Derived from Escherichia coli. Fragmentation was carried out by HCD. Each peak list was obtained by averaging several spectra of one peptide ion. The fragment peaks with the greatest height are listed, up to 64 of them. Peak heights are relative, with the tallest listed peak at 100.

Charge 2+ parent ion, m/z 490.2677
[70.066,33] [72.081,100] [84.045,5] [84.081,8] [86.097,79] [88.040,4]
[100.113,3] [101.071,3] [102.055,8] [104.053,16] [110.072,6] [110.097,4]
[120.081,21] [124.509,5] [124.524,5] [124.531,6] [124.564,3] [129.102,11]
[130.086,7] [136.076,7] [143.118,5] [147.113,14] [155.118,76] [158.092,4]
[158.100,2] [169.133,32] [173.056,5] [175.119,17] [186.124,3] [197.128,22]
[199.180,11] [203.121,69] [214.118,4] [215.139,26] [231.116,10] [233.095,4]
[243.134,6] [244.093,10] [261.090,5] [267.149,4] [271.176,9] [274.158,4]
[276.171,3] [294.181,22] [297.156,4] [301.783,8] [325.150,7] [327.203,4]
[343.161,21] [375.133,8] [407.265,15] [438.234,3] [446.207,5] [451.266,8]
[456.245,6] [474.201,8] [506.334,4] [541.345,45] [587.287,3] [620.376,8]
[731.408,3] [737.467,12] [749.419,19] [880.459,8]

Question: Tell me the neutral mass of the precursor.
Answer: First m/z − 1.00728, then × 2: 978.521 Da.

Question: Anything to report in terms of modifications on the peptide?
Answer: The answer is no.

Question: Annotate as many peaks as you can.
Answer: 147.113 is y1 | 294.181 is y2 | 407.265 is y3 | 506.334 is y4 | 620.376 is y5 | 749.419 is y6 | 880.459 is y7 | 231.116 is b2 | 474.201 is b4 | 129.102 is y1-H2O | 130.086 is y1-NH3 | 276.171 is y2-H2O | 731.408 is y6-H2O | 203.121 is a2 | 446.207 is a4 | 186.124 is int NV-CO | 214.118 is int NV | 233.095 is int ME-CO | 244.093 is int EN | 261.090 is int ME | 325.150 is int ENV-H2O | 327.203 is int NVL | 343.161 is int ENV | 375.133 is int MEN | 456.245 is int ENVL | 72.081 is imm(V) | 84.045 is imm(E-H2O) | 84.081 is imm(K-NH3) | 86.097 is imm(L/I) | 102.055 is imm(E) | 104.053 is imm(M) | 120.081 is imm(F)

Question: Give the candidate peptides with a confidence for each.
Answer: VMENVLFK [very high, 99%]

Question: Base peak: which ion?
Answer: The signal at m/z 72.081 is annotated imm(V): the immonium ion of valine.